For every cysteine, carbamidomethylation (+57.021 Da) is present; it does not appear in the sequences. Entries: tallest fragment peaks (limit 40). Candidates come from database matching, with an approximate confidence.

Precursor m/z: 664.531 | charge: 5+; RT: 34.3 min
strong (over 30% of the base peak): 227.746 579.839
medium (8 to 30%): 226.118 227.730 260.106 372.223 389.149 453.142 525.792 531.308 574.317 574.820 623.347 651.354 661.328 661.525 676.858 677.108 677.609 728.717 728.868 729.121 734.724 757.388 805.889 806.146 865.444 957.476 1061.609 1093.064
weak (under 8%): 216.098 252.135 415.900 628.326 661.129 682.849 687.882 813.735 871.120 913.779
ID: VCEYVGTLEHTHFSDGLSQPPLTIHQPQK, 60% or another sequence or form, 40%
Observed mass: 3317.619 Da
Labelled peaks: y3+ at 372.223, y9+ at 1061.609, y9++ at 531.308, y10++ at 579.839, y23+++ at 871.120, b2+ at 260.106, b3+ at 389.149, parent-NH3^5 at 661.129, internal CEY at 453.142, parent-NH3^5 13C at 661.328, parent-NH3^5 13C2 at 661.525

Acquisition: Protein digestion was performed with trypsin. The fragments were produced by HCD.